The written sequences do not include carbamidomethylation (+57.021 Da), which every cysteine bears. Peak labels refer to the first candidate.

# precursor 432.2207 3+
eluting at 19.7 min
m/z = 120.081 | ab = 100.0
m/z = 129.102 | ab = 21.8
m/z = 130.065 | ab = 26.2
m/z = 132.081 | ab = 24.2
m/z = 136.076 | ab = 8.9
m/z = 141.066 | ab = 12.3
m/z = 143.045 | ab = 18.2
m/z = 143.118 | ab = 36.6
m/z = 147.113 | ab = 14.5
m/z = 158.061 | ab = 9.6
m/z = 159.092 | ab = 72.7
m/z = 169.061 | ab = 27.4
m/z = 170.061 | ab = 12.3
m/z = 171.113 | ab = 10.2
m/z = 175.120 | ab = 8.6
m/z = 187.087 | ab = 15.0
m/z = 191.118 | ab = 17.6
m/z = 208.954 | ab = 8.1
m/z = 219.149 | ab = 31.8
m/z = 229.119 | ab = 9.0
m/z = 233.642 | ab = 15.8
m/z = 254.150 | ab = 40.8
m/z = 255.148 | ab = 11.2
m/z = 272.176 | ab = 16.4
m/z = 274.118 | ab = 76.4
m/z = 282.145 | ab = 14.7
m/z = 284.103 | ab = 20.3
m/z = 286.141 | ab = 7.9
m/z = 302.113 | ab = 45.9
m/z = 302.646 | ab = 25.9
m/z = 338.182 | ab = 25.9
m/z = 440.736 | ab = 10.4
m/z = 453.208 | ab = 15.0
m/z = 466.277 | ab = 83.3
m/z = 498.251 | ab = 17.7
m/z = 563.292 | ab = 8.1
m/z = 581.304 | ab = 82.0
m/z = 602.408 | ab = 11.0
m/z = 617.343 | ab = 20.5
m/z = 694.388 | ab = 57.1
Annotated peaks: [(129.10, "y1-H2O"), (136.08, "immonium Y"), (147.11, "y1"), (159.09, "immonium W"), (169.06, "b2-H2O"), (233.64, "y3++"), (282.15, "b3-H2O"), (286.14, "internal GID"), (440.74, "y6++"), (466.28, "y3"), (498.25, "y7++"), (563.29, "y4-H2O"), (581.30, "y4"), (694.39, "y5")]
Assignment: EGIDWLDYRK, probability 99%
Mods: none; Elemental formula: C59H87N15O18; Matched intensity: 41%; Precursor neutral mass: 1293.640 Da; Stretches of unproven order: E1-I3, Y8-R9

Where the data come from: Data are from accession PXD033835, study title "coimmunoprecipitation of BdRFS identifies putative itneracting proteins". The sample is from Brachypodium distachyon. Sample conditions: material: leaf; health: healthy; extract: co-immunoprecipitation eluate, in-gel trypsin digest. The digest was prepared with trypsin. The fragmentation method was HCD, and the measurements were made on Q Exactive HF.